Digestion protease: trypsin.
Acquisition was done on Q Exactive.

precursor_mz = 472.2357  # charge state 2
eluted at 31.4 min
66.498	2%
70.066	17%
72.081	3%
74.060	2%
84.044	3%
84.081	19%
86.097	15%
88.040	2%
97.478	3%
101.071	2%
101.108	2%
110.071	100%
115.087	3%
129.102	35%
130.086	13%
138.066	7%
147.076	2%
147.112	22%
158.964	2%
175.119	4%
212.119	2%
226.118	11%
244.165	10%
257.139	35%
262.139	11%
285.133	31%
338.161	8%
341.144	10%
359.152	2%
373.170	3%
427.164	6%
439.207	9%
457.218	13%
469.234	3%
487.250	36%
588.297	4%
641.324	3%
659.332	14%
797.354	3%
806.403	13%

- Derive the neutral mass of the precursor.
  The expression (m/z − 1.00728) × 2 evaluates to 942.457 Da.

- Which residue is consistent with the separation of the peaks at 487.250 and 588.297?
  They sit 101.047 apart, and that matches threonine (T) (residue mass 101.048).

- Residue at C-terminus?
  The residue is lysine (K).

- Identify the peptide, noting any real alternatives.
  * HFATPQDK, confident

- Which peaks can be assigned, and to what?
  70.066 (immonium P); 74.060 (immonium T); 84.044 (immonium Q-NH3); 84.081 (immonium K-NH3); 88.040 (immonium D); 101.071 (immonium Q); 101.108 (immonium K); 110.071 (immonium H); 129.102 (y1-H2O); 130.086 (y1-NH3); 147.112 (y1); 226.118 (internal-PQ); 257.139 (a2); 262.139 (y2); 285.133 (b2); 338.161 (b3-H2O); 341.144 (internal-PQD); 373.170 (y3-NH3); 439.207 (b4-H2O); 457.218 (b4); 469.234 (y4-H2O); 487.250 (y4); 588.297 (y5); 641.324 (y6-H2O); 659.332 (y6); 797.354 (b7); 806.403 (y7)

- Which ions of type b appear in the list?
  b2, b4 and b7.